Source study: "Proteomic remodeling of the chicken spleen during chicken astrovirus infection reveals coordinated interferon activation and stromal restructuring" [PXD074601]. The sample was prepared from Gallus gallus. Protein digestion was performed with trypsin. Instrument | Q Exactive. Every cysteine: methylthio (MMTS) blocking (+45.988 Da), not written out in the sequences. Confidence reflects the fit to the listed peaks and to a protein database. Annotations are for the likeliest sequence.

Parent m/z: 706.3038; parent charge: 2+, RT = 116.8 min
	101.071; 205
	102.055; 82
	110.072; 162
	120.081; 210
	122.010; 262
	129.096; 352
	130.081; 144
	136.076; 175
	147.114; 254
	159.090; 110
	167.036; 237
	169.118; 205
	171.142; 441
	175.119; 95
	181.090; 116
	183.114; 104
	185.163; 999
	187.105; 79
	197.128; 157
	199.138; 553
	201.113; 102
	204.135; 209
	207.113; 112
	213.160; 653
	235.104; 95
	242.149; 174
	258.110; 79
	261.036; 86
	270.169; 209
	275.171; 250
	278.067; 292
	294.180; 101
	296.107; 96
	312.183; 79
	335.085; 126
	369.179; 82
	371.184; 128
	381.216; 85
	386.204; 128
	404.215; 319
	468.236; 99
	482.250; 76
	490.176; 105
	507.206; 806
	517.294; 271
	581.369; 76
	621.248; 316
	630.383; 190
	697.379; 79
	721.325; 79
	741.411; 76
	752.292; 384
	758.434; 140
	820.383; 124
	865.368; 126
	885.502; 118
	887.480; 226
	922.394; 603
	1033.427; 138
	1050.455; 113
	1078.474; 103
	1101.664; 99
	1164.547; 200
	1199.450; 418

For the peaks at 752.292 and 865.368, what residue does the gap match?
The residue matching the gap of 113.076 is leucine or isoleucine (L/I), residue mass 113.084.

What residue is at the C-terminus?
K = lysine.

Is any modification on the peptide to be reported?
No.

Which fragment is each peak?
y1 +K at 147.114, y2 +C at 296.107, y4 +PN at 507.206, y5 +N at 621.248, y6 +M at 752.292, y7 +L at 865.368, y8 +G at 922.394, y9 +Q at 1050.455, y10 +C at 1199.450, b2 +VL at 213.160, y4-NH3 at 490.176, y9-NH3 at 1033.427, a2 at 185.163, internal CQG at 335.085, imm. Q at 101.071

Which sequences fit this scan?
VLCQGLMNPNCK (99%)

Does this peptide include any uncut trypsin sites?
No missed cleavages.

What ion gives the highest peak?
Ion: a2. m/z: 185.163. Corresponds to the first 2 residues (VL), charge 1+, minus CO.

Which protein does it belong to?
Ribonuclease inhibitor (RNH1, A0A8V1A8L5), residues 262 to 273 (not unique: other genes encoding it, 1).

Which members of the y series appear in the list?
y1, y2, y4, y5, y6, y7, y8, y9 and y10.